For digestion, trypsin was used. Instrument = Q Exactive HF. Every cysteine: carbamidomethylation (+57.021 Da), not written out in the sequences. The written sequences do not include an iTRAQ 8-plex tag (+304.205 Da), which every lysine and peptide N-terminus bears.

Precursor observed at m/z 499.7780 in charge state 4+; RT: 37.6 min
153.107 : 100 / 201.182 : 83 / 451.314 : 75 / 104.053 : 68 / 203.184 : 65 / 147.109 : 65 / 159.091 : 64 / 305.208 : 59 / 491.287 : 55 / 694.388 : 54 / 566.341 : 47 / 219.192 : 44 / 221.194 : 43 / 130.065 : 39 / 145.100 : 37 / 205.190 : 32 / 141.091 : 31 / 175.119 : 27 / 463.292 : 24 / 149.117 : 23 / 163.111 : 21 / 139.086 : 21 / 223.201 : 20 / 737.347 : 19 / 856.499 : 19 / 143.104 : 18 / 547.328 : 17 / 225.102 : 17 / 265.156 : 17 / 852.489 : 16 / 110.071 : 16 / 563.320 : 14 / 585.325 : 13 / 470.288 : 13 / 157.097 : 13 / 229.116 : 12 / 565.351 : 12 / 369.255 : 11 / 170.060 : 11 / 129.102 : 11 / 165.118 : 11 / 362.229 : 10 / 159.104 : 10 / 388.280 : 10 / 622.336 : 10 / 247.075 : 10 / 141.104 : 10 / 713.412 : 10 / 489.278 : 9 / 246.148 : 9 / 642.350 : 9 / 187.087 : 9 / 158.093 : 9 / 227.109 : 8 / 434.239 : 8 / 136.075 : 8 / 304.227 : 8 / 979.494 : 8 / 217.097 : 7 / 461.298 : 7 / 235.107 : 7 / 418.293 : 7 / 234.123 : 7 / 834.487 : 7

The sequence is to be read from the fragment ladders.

Given a precursor m/z of 499.7780 and a charge of 4+, the neutral mass equals 1995.083 Da.

y series (read from the C-terminus; start 19.018, water plus a proton):
y1 451.314: +432.296 = K(+304.21)
y2 566.341: +115.027 = D
y3 713.412: +147.071 = F
Remainder from the last y ion to MH+: 1282.68 = a gap (residues unknown)

b-ion series, N-terminus onward, starting at 1.007 (a proton):
b1 491.287: +490.280 = W with the terminal +304.21
b2 622.336: +131.049 = M
b3 737.347: +115.011 = D

The complement of y 713.412 lies 546.34 from b 737.347: a mass that would fit K(+304.21) + N

That gives WMD(546.34 Da)FDK; these steps do not settle the rest.

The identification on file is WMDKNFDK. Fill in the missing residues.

Gap 546.34 -> K[iTRAQ8plex]N (546.343)
Peptide mass: 1995.102 Da (calculated).

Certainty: 99%
Annotation:
| m/z | ion |
|---|---|
| 451.314 | y1 |
| 566.341 | y2 |
| 713.412 | y3 |
| 491.287 | b1 |
| 622.336 | b2 |
| 737.347 | b3 |
| 585.325 | b4++ |
| 642.350 | b5++ |
| 463.292 | a1 |
| 104.053 | immonium M |
| 159.091 | immonium W |
| 305.208 | intact tag |